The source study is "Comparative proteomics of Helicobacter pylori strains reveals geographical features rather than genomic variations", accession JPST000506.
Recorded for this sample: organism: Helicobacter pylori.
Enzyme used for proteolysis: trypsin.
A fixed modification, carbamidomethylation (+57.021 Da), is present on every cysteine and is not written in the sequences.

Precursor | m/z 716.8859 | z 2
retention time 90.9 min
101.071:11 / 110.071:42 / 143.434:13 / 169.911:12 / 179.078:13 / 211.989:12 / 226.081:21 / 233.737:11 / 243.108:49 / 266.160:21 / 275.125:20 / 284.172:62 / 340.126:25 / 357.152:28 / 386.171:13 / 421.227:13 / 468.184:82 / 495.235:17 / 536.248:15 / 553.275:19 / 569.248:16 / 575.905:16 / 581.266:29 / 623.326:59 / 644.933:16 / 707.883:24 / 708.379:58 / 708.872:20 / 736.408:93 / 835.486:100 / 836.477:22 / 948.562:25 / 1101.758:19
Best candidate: QNNQIVITTHHK, probability 99%
Modifications: none | Theoretical neutral mass: 1431.7583 Da | Mass error: -0.7 ppm | Share of listed intensity explained: 77% | Source protein: Endonuclease MutS2 (mutS2, Q9ZLL4) | Location: 437-448 | Organism: Helicobacter pylori
Annotated peaks:
* 101.07 = a1
* 110.07 = Imm-H
* 226.08 = b2-NH3
* 243.11 = b2
* 266.16 = y2-H2O
* 275.13 = internal HH
* 284.17 = y2
* 340.13 = b3-NH3
* 357.15 = b3
* 421.23 = y3
* 468.18 = b4-NH3
* 581.27 = b5-NH3
* 623.33 = y5
* 707.88 = prec-H2O²⁺
* 708.38 = prec-NH3²⁺
* 736.41 = y6
* 835.49 = y7
* 948.56 = y8